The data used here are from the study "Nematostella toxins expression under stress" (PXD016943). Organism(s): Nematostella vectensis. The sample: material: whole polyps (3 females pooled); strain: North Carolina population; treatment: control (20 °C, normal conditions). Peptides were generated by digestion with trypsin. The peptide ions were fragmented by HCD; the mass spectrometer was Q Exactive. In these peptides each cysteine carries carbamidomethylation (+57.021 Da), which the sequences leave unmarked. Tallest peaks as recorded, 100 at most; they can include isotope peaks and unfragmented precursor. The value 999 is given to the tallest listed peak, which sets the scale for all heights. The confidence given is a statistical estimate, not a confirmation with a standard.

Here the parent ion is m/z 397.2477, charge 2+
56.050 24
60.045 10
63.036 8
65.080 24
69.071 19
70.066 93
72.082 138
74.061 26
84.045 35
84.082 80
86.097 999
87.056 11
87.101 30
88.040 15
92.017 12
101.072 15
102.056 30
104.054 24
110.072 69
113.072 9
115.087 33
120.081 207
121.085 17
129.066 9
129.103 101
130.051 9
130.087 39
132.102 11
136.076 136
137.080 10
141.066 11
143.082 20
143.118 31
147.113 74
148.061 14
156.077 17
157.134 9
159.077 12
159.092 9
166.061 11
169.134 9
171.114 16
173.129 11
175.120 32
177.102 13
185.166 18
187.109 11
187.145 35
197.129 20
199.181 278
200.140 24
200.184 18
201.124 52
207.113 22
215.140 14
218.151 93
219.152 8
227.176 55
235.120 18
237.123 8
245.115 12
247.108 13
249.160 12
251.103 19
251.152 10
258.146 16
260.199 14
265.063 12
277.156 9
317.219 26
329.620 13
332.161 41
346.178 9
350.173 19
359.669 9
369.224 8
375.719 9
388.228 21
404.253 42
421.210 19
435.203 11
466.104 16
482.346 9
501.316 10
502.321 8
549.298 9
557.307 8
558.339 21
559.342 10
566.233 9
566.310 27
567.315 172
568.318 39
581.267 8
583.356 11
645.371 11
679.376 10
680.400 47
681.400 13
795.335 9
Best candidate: LLYSVAK
Certainty: 99%
Mods: none
Explained intensity: 67%
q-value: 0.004
From protein: Malate dehydrogenase, cytoplasmic (NEMVEDRAFT_v1g185681, A7S4V3)
Protein positions: 20-26
Measured neutral mass: 792.481 Da
Order not shown by the fragments: none
Labelled peaks: y(1) = 147.113; y(2) = 218.151; y(3) = 317.219; y(4) = 404.253; y(5) = 567.315; y(6) = 680.400; b(2) = 227.176; y(1)-H2O = 129.103; y(1)-NH3 = 130.087; y(2)-H2O = 200.140; y(2)-NH3 = 201.124; a(2) = 199.181; internal-VA-CO = 143.118; internal-VA = 171.114; internal-SV = 187.109; internal-LY-CO = 249.160; internal-YS = 251.103; internal-SVA = 258.146; internal-LY = 277.156; internal-YSV-H2O = 332.161; internal-YSV = 350.173; internal-YSVA = 421.210; immonium S = 60.045; immonium V = 72.082; immonium K-NH3 = 84.082; immonium L/I = 86.097; immonium Y = 136.076; immonium L/I isotope = 87.101; immonium Y isotope = 137.080; a(2) isotope = 200.184; y(2) isotope = 219.152; y(5) isotope = 568.318; y(6) isotope = 681.400